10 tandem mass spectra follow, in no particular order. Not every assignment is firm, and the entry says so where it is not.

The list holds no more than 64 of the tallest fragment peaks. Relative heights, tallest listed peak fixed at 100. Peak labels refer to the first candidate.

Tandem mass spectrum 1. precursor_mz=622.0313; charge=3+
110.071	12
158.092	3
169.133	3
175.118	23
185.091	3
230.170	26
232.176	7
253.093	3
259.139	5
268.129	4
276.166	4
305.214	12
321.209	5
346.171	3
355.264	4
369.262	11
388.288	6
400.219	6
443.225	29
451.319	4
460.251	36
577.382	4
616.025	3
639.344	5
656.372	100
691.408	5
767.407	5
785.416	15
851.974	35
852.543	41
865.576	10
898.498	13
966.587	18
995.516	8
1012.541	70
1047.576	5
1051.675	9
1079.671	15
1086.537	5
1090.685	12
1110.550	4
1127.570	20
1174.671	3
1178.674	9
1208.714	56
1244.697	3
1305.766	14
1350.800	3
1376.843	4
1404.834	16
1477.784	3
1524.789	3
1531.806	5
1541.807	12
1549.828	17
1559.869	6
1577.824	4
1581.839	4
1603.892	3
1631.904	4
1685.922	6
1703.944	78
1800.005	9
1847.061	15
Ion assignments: y1-NH3 at 158.09 | y1 at 175.12 | internal-PS at 185.09 | y2-NH3 at 259.14 | y2 at 276.17 | tag ion at 305.21 | y3-NH3 at 346.17 | b1^2+ at 369.26 | y4-NH3 at 443.23 | y4 at 460.25 | precursor-H2O^3+ at 616.03 | y6-NH3 at 639.34 | y6 at 656.37 | y7-H2O at 767.41 | y7 at 785.42 | b2 at 852.54 | y8 at 898.50 | b3 at 966.59 | y9-NH3 at 995.52 | y9 at 1012.54 | a4 at 1051.68 | b4 at 1079.67 | y10-NH3 at 1110.55 | y10 at 1127.57 | b5 at 1208.71 | b6 at 1305.77 | a7 at 1376.84 | b7 at 1404.83
Assignment: (tmtpro)-K(tmtpro)N(deam)NLEPVPSTR
Assignment confidence: very high
Modified residues: a TMTpro tag on the N-terminus, a TMTpro tag on K1 and deamidation on N2
Explained intensity: 61%
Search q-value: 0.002
Neutral mass: 1863.072 Da

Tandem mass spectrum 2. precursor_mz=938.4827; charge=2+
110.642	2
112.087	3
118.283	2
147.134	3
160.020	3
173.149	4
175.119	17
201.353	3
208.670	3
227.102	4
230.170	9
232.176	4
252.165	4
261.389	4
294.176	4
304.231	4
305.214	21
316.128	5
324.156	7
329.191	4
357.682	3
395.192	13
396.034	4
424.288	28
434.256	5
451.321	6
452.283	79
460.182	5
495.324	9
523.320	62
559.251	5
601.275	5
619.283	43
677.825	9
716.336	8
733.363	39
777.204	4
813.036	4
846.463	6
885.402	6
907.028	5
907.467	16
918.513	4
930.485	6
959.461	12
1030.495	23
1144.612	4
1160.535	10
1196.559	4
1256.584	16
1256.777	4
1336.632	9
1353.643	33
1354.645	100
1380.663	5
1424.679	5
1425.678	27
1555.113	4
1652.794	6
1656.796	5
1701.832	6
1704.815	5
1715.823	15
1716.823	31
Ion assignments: imm. R-NH3 at 112.09 | y1 at 175.12 | internal-PE at 227.10 | tag ion at 305.21 | internal-PW(diox) at 316.13 | internal-PPE at 324.16 | internal-APPE at 395.19 | a1 at 424.29 | b1 at 452.28 | internal-PW(diox)SG at 460.18 | a2 at 495.32 | b2 at 523.32 | internal-PW(diox)SGV at 559.25 | y5-NH3 at 619.28 | y6-NH3 at 716.34 | y6 at 733.36 | b5 at 846.46 | y8 at 959.46 | y9 at 1030.50 | y11 at 1256.58 | y12 at 1353.64 | y13 at 1424.68 | b13 at 1701.83
Assignment: (tmtpro)-FAPPEAPEPW(diox)SGVR
Assignment confidence: high
Modified residues: a TMTpro tag on the N-terminus and dioxidation on W10
Explained intensity: 56%
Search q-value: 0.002
Neutral mass: 1874.951 Da

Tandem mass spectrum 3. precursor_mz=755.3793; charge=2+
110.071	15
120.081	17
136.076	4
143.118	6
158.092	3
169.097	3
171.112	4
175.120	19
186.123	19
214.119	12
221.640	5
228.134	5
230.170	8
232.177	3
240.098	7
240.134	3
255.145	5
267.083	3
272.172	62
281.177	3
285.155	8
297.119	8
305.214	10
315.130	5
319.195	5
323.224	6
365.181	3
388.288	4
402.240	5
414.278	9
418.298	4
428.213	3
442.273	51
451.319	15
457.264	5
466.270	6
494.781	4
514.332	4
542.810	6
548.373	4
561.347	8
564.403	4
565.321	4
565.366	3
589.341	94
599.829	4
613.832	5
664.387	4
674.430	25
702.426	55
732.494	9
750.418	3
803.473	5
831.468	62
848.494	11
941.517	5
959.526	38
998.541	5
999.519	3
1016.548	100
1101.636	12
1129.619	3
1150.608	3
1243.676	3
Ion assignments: imm. H at 110.07 | imm. F at 120.08 | internal-GI-CO at 143.12 | internal-GI at 171.11 | internal-NV-CO at 186.12 | internal-NV at 214.12 | internal-IN at 228.13 | y2 at 267.08 | internal-GIN at 285.16 | internal-EQG-H2O at 297.12 | tag ion at 305.21 | internal-EQG at 315.13 | a1 at 414.28 | internal-IEQG at 428.21 | b1 at 442.27 | a2 at 561.35 | b7^2+ at 565.32 | b2 at 589.34 | b8-NH3^2+ at 613.83 | a3 at 674.43 | b3 at 702.43 | a4 at 803.47 | b4 at 831.47 | b5-H2O at 941.52 | b5 at 959.53 | b6-H2O at 998.54 | b6-NH3 at 999.52 | b6 at 1016.55 | b8 at 1243.68
Assignment: [+304.2071]-HFIEQGINVC[+45.9877]
Assignment confidence: high
Neutral mass: 1508.744 Da

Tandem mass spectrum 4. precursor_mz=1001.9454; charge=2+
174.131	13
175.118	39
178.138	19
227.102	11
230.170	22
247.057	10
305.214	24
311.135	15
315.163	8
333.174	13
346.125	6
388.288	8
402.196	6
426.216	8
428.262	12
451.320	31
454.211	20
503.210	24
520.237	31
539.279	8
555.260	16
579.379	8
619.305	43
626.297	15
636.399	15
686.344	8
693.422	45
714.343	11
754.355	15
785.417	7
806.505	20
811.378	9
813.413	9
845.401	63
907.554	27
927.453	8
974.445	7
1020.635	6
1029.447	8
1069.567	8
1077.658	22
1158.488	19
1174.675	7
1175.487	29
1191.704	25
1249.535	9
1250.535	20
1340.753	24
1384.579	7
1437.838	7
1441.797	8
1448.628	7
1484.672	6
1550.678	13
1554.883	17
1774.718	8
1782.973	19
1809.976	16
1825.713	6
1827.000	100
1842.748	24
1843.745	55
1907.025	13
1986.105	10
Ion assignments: y1 at 175.12 | tag ion at 305.21 | internal-VPC[+45.9877] at 346.13 | a1 at 426.22 | b1 at 454.21 | y4-NH3 at 503.21 | y4 at 520.24 | b2 at 555.26 | y5 at 619.31 | b3 at 626.30 | b4 at 754.36 | b5 at 811.38 | y7 at 845.40 | y8 at 974.45 | b6 at 1029.45 | b7 at 1158.49 | y9-NH3 at 1175.49 | y10 at 1249.54 | b9 at 1384.58 | y12 at 1448.63
Assignment: [+304.2071]-C[+45.9877]TAQGW[+31.9898]EPEVPC[+45.9877]VR
Assignment confidence: low
Neutral mass: 2001.876 Da

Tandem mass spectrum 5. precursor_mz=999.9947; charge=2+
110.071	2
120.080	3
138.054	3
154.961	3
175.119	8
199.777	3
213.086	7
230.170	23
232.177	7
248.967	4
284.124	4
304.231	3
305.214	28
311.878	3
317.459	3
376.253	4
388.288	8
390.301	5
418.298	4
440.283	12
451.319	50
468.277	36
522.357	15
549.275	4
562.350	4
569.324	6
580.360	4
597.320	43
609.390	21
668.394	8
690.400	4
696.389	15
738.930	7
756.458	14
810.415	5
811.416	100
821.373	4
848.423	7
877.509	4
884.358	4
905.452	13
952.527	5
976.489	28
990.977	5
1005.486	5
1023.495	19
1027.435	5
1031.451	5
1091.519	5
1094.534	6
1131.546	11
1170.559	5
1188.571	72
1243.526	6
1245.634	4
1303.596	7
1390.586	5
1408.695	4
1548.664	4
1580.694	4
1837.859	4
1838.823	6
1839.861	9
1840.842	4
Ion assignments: imm. F at 120.08 | internal-DP at 213.09 | internal-PDA at 284.12 | tag ion at 305.21 | a1 at 440.28 | y1 at 451.32 | b1 at 468.28 | y2 at 522.36 | a2 at 569.32 | b2 at 597.32 | y3 at 609.39 | a3 at 668.39 | b3 at 696.39 | y4 at 756.46 | b4 at 811.42 | y5 at 905.45 | y6 at 976.49 | b6-H2O at 1005.49 | b6 at 1023.50 | y7 at 1091.52 | b7 at 1094.53 | y8-H2O at 1170.56 | y8 at 1188.57 | b8 at 1243.53 | y9 at 1303.60 | b9 at 1390.59 | b11 at 1548.66
Assignment: [+304.2071]-YQ[+0.9840]VDPDAC[+45.9877]FSAK[+304.2071]
Assignment confidence: high
Neutral mass: 1997.975 Da

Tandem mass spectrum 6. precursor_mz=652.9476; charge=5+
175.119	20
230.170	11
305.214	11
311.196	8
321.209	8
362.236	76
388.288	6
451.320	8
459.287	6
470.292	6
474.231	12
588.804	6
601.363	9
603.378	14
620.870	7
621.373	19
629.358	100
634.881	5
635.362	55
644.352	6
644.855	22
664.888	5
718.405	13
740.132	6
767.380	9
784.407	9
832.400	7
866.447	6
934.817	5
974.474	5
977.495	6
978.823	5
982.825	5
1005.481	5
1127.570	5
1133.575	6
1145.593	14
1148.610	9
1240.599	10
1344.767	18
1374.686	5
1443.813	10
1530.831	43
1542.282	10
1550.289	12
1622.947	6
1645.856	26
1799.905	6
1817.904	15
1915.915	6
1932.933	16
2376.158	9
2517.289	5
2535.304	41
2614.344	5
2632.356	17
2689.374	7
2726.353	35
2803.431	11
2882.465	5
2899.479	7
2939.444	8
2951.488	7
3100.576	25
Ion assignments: y1 at 175.12 | tag ion at 305.21 | b1 at 362.24 | b2 at 459.29 | a4 at 601.36 | b4 at 629.36 | y25^3+ at 934.82 | y11 at 1145.59 | y23-H2O at 2614.34 | y23 at 2632.36 | y24 at 2689.37 | y26-NH3 at 2882.47 | y26 at 2899.48
Assignment: (tmtpro)-GPP(ox)GP(ox)P(ox)GLK(tmtpro)GTQGEEGP(ox)IGPFGELGSR
Assignment confidence: very low
Not ruled out: (tmtpro)-GPP(ox)GP(ox)P(ox)GLK(tmtpro)GTQGEEGPIGP(ox)FGELGSR (very low)
The fragments leave the site open.
Neutral mass: 3259.702 Da

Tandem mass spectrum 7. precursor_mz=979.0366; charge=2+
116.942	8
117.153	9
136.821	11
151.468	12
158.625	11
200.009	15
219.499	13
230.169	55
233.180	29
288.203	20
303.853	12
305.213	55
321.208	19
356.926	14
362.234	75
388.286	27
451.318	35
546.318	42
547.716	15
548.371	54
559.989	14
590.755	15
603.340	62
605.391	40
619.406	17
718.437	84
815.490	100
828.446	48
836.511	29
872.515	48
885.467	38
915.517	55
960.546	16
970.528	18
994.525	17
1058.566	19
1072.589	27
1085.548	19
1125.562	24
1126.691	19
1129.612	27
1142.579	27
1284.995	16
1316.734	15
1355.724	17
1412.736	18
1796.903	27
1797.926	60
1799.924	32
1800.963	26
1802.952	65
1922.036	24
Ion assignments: tag ion at 305.21 | b1 at 362.23 | y1 at 451.32 | b3 at 546.32 | y2 at 548.37 | b4 at 603.34 | y3 at 605.39 | y4 at 718.44 | y5 at 815.49 | b6 at 828.45 | y6 at 872.52 | b7 at 885.47 | y8 at 1072.59 | b9 at 1085.55 | y9 at 1129.61 | b10 at 1142.58
Assignment: (tmtpro)-GPSGPQGP(ox)SGPP(ox)GPK(tmtpro)
Assignment confidence: moderate
Neutral mass: 1956.059 Da

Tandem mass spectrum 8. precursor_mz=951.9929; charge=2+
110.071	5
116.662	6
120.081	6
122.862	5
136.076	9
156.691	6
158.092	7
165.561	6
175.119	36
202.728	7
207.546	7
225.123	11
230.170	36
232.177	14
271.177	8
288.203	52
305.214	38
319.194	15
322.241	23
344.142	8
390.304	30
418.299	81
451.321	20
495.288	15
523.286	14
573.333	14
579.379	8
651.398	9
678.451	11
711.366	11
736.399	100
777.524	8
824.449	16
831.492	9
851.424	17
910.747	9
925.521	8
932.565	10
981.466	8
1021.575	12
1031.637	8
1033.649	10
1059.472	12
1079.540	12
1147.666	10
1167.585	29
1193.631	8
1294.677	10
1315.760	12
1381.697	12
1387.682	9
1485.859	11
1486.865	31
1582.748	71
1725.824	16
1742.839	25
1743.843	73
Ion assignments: imm. Y at 136.08 | y1-NH3 at 158.09 | y1 at 175.12 | y2-NH3 at 271.18 | y2 at 288.20 | tag ion at 305.21 | a1 at 495.29 | b1 at 523.29 | y5 at 573.33 | b3 at 711.37 | y6 at 736.40 | b4 at 824.45 | y7 at 851.42 | y9 at 1079.54 | b7 at 1167.59 | b9 at 1387.68
Assignment: (tmtpro)-W(diox)STLVEDYGVELR
Assignment confidence: high
Modified residues: a TMTpro tag on the N-terminus and dioxidation on W1
Explained intensity: 36%
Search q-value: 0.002
Neutral mass: 1901.971 Da

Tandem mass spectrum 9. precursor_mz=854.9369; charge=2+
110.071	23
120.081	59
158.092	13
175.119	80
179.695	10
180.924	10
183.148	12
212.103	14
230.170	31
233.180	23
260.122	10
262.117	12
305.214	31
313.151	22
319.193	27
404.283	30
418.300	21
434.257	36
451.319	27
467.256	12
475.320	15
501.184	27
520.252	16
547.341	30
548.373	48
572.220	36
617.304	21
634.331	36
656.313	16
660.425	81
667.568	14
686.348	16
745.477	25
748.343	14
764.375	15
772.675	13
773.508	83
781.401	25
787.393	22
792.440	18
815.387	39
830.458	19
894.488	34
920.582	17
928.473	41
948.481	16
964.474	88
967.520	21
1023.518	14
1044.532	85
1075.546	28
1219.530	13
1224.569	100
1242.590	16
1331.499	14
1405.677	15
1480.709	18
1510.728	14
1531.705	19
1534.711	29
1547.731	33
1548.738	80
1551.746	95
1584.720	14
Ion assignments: imm. F at 120.08 | y1-NH3 at 158.09 | y1 at 175.12 | tag ion at 305.21 | internal-PNT at 313.15 | y4-NH3 at 520.25 | y5-NH3 at 617.30 | y5 at 634.33 | b2 at 686.35 | y6-NH3 at 764.38 | y6 at 781.40 | a3 at 787.39 | b3 at 815.39 | y7 at 894.49 | b4 at 928.47 | y8 at 1023.52 | b5 at 1075.55 | y9-NH3 at 1224.57
Assignment: (tmtpro)-YW(diox)EIFPNTFR
Assignment confidence: high
Modified residues: a TMTpro tag on the N-terminus and dioxidation on W2
Explained intensity: 32%
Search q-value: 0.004
Neutral mass: 1707.859 Da

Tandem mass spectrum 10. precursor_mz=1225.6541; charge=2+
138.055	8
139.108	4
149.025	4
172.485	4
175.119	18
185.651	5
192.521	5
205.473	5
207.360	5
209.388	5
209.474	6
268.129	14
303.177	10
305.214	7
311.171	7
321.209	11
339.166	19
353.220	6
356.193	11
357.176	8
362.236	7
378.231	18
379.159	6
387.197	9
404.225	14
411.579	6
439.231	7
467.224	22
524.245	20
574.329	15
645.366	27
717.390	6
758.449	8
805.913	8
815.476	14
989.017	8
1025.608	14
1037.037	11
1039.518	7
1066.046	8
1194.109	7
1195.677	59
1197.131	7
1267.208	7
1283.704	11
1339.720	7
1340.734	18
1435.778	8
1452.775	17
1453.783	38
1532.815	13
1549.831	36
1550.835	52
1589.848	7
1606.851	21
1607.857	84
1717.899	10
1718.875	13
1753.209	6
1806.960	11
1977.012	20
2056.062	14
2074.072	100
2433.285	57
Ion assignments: y1 at 175.12 | internal-GPP(ox) at 268.13 | y3 at 303.18 | tag ion at 305.21 | b1 at 362.24 | y4-NH3 at 387.20 | y4 at 404.23 | internal-P(ox)GAQGP at 524.25 | y6 at 574.33 | y7 at 645.37 | y8 at 758.45 | y9 at 815.48 | y11 at 1025.61 | y13 at 1195.68 | y15 at 1339.72 | y16 at 1452.78 | y17-NH3 at 1532.82 | y17 at 1549.83 | y17 13C at 1550.84 | y18 at 1606.85
Assignment: (tmtpro)-GP(ox)P(ox)GAQGPP(ox)GSP(ox)GPLGIAGLTGAR
Assignment confidence: low
Neutral mass: 2449.294 Da

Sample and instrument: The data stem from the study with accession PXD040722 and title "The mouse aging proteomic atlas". The sample under study is from Mus musculus. Proteins were digested with trypsin. Instrument: Orbitrap Fusion Lumos.